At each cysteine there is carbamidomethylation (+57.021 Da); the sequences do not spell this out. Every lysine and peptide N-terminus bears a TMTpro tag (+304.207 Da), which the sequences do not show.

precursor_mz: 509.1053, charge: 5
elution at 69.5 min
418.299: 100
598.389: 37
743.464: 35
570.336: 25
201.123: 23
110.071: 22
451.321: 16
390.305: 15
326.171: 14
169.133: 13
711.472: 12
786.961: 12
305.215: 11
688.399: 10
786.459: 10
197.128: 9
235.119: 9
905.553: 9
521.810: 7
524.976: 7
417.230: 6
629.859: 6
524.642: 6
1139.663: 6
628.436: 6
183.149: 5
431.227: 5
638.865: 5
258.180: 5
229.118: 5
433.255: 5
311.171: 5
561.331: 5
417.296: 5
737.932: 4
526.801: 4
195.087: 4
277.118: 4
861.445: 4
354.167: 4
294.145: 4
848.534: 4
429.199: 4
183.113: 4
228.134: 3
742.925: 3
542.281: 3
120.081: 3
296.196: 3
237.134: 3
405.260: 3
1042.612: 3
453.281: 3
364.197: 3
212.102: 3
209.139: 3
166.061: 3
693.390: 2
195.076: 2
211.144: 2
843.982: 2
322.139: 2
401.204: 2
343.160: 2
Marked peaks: 451.321 y1+ +K | 598.389 y2+ +F | 711.472 y3+ +I | 848.534 y4+ +H | 905.553 y5+ +G | 453.281 y5++ | 1042.612 y6+ +H | 521.810 y6++ | 1139.663 y7+ +P | 570.336 y7++ | 638.865 y8++ +H | 688.399 y9++ +V | 737.932 y10++ +V | 786.459 y11++ +P | 524.642 y11+++ | 418.299 b1+ +L | 628.436 b3+ +PL | 743.464 b4+ +D | 390.305 a1+ | 169.133 int. PV-CO | 183.149 int. PL-CO | 195.087 int. HG | 197.128 int. PV | 201.123 int. LD-CO | 209.139 int. VH-CO | 211.144 int. PL | 212.102 int. NP | 228.134 int. IN | 229.118 int. LD | 235.119 int. HP | 237.134 int. VH | 296.196 int. PVV | 311.171 int. NPV | 326.171 int. PLD | 343.160 int. DIN | 429.199 int. HPHG | 433.255 int. PVVH | 542.281 int. PHGHI | 110.071 Imm-H | 120.081 Imm-F | 305.215 whole tag | 524.976 y11+++ 13C | 786.961 y11++ 13C
Candidate: LPLDINPVVHPHGHIFK
ID confidence: near certain
Modified residues: only the fixed ones | Elemental formula: C108[13C]14H191N27[15N]4O27 | Matched intensity: 86% | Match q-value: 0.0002 | Observed mass: 2540.490 Da

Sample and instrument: This sample is of Homo sapiens origin. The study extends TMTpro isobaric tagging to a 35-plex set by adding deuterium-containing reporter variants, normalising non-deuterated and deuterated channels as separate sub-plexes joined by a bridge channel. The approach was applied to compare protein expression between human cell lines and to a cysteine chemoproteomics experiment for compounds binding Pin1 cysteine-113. Conditions of this sample: material: cells. Digestion protease: trypsin. Fragmentation mode: HCD.